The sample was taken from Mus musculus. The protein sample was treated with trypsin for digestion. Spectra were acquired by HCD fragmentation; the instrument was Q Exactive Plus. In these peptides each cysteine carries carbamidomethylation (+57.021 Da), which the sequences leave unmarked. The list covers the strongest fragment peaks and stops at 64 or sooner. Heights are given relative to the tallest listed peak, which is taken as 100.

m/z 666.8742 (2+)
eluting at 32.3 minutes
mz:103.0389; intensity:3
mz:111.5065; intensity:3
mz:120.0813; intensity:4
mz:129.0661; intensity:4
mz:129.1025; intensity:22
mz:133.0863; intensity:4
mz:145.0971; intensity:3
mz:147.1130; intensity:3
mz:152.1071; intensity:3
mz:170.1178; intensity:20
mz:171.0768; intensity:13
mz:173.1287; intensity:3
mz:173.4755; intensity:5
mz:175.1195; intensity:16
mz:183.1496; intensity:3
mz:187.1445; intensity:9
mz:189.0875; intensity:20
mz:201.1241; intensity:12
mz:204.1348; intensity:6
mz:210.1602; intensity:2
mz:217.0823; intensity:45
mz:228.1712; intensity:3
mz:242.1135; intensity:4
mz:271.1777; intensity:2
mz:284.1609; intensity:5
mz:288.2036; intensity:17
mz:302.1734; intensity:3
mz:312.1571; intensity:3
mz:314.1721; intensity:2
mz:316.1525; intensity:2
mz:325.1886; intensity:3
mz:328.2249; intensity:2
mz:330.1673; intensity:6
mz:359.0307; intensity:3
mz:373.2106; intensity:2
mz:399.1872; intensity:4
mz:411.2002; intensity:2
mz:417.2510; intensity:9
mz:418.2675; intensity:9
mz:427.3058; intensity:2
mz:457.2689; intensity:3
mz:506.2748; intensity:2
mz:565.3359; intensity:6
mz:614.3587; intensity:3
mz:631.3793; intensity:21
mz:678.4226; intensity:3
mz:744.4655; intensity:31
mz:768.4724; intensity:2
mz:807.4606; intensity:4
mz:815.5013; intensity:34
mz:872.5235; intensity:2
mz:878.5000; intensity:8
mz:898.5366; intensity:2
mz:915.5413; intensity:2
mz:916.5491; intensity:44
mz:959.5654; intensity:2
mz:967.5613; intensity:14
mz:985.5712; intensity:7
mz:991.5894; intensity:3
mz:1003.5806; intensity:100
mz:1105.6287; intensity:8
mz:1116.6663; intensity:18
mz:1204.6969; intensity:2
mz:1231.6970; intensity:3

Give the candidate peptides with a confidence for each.
TDISTALK(hib)EIR, probability 90%

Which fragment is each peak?
y1 +R (175.1195); y2 +I (288.2036); y3 +E (417.2510); y4 +K(hib) (631.3793); y5 +L (744.4655); y6 +A (815.5013); y7 +T (916.5491); y8 +S (1003.5806); y9 +I (1116.6663); y10 +D (1231.6970); b2 +TD (217.0823); b3 +I (330.1673); y2-NH3 (271.1777); y4-NH3 (614.3587); y7-H2O (898.5366); y8-H2O (985.5712); b3-H2O (312.1571); b4-H2O (399.1872); a2 (189.0875); a3 (302.1734); internal-IS-CO (173.1287); internal-IS (201.1241); internal-DIS (316.1525); internal-LK(hib) (328.2249); internal-ISTA (373.2106); internal-LK(hib)E (457.2689)